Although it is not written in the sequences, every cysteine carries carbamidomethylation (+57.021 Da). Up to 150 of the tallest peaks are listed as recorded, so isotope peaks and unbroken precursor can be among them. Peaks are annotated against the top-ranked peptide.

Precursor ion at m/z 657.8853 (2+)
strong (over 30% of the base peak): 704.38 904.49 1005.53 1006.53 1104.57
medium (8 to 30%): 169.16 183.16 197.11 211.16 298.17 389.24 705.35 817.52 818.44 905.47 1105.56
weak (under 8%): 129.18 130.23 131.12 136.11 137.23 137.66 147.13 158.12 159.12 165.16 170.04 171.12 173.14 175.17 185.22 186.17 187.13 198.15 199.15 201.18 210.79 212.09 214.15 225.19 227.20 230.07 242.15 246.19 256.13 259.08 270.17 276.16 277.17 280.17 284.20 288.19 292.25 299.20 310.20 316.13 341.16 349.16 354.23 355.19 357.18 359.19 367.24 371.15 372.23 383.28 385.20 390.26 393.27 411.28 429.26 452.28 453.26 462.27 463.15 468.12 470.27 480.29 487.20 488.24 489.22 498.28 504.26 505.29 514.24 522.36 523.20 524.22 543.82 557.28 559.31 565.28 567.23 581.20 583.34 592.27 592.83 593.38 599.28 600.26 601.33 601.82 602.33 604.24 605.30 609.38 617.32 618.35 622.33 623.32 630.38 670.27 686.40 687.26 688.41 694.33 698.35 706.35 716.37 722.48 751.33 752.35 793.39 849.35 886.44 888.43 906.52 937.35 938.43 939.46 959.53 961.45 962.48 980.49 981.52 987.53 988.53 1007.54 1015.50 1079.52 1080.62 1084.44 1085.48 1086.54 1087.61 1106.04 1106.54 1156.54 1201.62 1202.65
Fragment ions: 158.12 y1-NH3 | 175.17 y1 | 183.16 a2 | 211.16 b2 | 259.08 y2-NH3 | 276.16 y2 | 310.20 b3 | 372.23 y3-NH3 | 389.24 y3 | 390.26 y3 isotope | 393.27 b4-H2O | 411.28 b4 | 470.27 a5 | 480.29 b5-H2O | 487.20 y4-NH3 | 498.28 b5 | 504.26 y4 | 505.29 y4 isotope | 583.34 a6 | 617.32 y5 | 618.35 y5 isotope | 704.38 y6 | 705.35 y6 isotope | 817.52 y7 | 818.44 y7 isotope | 886.44 y8-H2O | 904.49 y8 | 905.47 y8 isotope | 987.53 y9-H2O | 1005.53 y9 | 1006.53 y9 isotope | 1104.57 y10 | 1105.56 y10 isotope | 1201.62 y11 | 1202.65 y11 isotope
Best match: LPVTSISLDLTR [0.99]
Theoretical neutral mass: 1313.7555 Da | Protein match: 5-methyltetrahydropteroyltriglutamate--homocysteine methyltransferase (metE, Q117R7) | Location: 250-261 | Precursor neutral mass: 1313.756 Da | Order taken from the database: none

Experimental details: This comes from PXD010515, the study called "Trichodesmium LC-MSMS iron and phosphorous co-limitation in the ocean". This one is from Trichodesmium erythraeum IMS101. Experimental condition: strain: IMS101. Cleavage enzyme: trypsin. Instrument used: Orbitrap Fusion. The fragment scans are low resolution (about ±0.5 m/z).